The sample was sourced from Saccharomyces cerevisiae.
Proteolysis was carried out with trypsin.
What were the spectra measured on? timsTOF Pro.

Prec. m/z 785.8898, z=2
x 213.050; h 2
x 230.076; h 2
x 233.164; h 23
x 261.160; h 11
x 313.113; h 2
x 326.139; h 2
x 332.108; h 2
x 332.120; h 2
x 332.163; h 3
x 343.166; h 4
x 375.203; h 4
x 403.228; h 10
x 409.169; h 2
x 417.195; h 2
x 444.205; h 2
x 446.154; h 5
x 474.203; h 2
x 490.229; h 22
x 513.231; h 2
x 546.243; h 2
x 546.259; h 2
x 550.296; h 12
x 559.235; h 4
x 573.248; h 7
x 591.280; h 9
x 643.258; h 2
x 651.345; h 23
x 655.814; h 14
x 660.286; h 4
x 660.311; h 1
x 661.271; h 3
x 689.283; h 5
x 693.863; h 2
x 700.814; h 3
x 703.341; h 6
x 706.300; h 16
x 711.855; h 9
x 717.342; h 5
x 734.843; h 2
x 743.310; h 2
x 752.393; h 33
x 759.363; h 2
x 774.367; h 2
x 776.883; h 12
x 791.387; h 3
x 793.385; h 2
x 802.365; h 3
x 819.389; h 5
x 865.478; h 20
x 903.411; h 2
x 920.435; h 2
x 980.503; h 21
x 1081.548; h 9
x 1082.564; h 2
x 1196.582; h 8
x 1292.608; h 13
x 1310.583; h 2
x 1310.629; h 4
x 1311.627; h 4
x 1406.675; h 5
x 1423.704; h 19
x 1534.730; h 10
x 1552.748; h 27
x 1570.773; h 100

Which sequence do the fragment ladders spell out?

A neutral mass of 1569.765 Da follows from the precursor at m/z 785.8898 with charge 2+.

Stepping through the y ions from the C-terminus, beginning from water plus a proton (19.018):
y? 403.228: +384.210 = an unread stretch
y? 550.296: +147.068 = F
y? 651.345: +101.049 = T
y? 752.393: +101.048 = T
y? 865.478: +113.085 = L/I
y? 980.503: +115.025 = D
y? 1081.548: +101.045 = T
y? 1196.582: +115.034 = D
y? 1310.629: +114.047 = N
y? 1423.704: +113.075 = L/I
From the final y ion to the full peptide (MH+): 147.07 = F

In the b series, reading runs from the N-terminus and begins at a proton (1.007):
b2 261.160: +260.153 = possibly F + L/I
b3 375.203: +114.043 = N
b4 490.229: +115.026 = D
b5 591.280: +101.051 = T
b6 706.300: +115.020 = D
b7 819.389: +113.089 = L/I
b8 920.435: +101.046 = T

Result: FLNDTDLTTF[gap 384.210], incomplete where a mass is shown. I and L are not distinguished.

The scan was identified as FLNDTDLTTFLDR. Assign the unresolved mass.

- LDR: calculated 384.212, observed 384.210
Whole peptide: calculated 1569.767 Da, measured 1569.765.

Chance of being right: 0.99
What each peak is: [(1570.773, "precursor"), (752.393, "y6"), (233.164, "a2"), (651.345, "y5"), (490.229, "b4"), (980.503, "y8"), (865.478, "y7"), (1423.704, "y12"), (706.300, "b6"), (655.814, "y11 2+"), (1292.608, "y11-H2O"), (550.296, "y4"), (776.883, "precursor-H2O 2+"), (261.160, "b2"), (403.228, "y3"), (591.280, "b5"), (1081.548, "y9"), (1196.582, "y10"), (689.283, "b6-NH3"), (1406.675, "y12-NH3"), (819.389, "b7"), (446.154, "internal NDTD"), (1311.627, "y11 isotope"), (375.203, "b3"), (1310.629, "y11"), (802.365, "b7-NH3"), (791.387, "a7"), (332.108, "internal DTD"), (903.411, "b8-NH3"), (920.435, "b8"), (230.076, "internal ND"), (444.205, "internal LNDT")]